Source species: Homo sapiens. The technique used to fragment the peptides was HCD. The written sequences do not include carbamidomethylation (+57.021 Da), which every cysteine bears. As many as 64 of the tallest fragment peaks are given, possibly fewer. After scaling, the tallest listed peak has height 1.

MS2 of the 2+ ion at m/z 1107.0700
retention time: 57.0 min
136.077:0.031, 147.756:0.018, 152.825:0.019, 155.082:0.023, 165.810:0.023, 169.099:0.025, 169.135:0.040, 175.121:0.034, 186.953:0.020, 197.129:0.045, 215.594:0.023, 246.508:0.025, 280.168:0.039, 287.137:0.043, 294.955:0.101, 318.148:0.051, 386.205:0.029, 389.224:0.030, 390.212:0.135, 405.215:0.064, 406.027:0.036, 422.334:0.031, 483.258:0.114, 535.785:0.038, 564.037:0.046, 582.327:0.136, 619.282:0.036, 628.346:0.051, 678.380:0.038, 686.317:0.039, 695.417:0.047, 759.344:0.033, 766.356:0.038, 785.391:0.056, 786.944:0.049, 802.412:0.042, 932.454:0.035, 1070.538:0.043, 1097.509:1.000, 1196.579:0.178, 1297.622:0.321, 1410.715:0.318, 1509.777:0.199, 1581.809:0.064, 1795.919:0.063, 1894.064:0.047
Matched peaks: y1+ +R 175.121, y3+ +SQ 390.212, y5+ +ND 619.282, y6+ +F 766.356, y9+ +PAY 1097.509, y10+ +V 1196.579, y11+ +T 1297.622, y12+ +I 1410.715, y13+ +V 1509.777, int. PA 169.099, int. PV-CO 169.135, int. PV 197.129, imm. Y 136.077
Best match: [Carbamyl]-QPVKHAVITVPAYFNDSQR (90%)
Theoretical neutral mass: 2212.1389 Da
Bonds covered: 9 of 18
Protein: Heat shock 70 kDa protein 6 (HSPA6, P17066)
Residues: 139-157
Residues the ladder does not order: Q1-A6, P11-Y13, N15-D16, S17-Q18